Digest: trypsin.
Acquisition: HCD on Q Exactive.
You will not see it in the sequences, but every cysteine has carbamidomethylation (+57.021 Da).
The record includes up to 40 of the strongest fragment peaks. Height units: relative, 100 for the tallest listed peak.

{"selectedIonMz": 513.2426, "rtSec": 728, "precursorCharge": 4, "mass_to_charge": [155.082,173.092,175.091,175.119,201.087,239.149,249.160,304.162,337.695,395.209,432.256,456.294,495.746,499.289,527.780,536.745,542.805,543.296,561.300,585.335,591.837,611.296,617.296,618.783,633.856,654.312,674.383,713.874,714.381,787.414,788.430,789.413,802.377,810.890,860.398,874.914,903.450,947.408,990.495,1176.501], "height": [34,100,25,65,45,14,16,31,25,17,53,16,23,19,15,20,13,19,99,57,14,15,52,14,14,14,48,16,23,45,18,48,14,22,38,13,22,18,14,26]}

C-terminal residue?
Arginine, symbol R.

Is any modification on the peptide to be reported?
Modifications to report: none.

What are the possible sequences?
  AETQERVMDSNDLEKER 0.99

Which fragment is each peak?
mz,ion
173.092,a(2)
561.300,y(4)
175.119,y(1)
432.256,y(3)
617.296,y(15)(3+)
674.383,y(5)
789.413,y(6)
201.087,b(2)
304.162,y(2)
337.695,y(5)(2+)
495.746,y(8)(2+)
903.450,y(7)
810.890,y(13)(2+)
395.209,y(6)(2+)
618.783,y(10)(2+)
802.377,y(13)-17(2+)
990.495,y(8)
874.914,y(14)(2+)